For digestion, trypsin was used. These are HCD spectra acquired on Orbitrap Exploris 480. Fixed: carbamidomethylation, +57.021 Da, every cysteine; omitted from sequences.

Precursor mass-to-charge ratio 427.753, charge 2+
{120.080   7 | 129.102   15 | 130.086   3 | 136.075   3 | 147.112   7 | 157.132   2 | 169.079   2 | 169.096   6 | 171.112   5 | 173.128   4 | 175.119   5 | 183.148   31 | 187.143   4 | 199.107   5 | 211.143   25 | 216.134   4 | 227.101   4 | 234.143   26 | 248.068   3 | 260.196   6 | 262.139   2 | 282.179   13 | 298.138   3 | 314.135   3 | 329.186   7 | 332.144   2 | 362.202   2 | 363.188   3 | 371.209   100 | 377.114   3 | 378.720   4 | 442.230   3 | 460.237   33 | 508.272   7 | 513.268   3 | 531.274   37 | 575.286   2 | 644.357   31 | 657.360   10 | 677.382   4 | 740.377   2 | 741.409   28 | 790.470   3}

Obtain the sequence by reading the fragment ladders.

Precursor m/z 427.753, charge 2+, neutral mass 853.491 Da.

We read the y series from the C-terminus, starting from water plus a proton (19.018):
y1 147.112: +128.094 = K
y2 234.143: +87.031 = S
y3 363.188: +129.045 = E
y4 460.237: +97.049 = P
y5 531.274: +71.037 = A
y6 644.357: +113.083 = L/I
y7 741.409: +97.052 = P
MH+ - last y ion: 113.09 = L/I

Matched to IPLAPESK, 853.491 Da calc. Telling L from I takes more than these masses.

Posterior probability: 0.99
Peak identities: 147.112 = y1+, 234.143 = y2+, 363.188 = y3+, 460.237 = y4+, 531.274 = y5+, 644.357 = y6+, 741.409 = y7+, 371.209 = y7++, 211.143 = b2+, 129.102 = y1-H2O+, 130.086 = y1-NH3+, 216.134 = y2-H2O+, 442.230 = y4-H2O+, 513.268 = y5-H2O+, 362.202 = y7-H2O++, 183.148 = a2+, 169.096 = internal AP, 199.107 = internal PE-CO, 227.101 = internal PE, 282.179 = internal PLA, 298.138 = internal APE, 314.135 = internal PES, 508.272 = internal PLAPE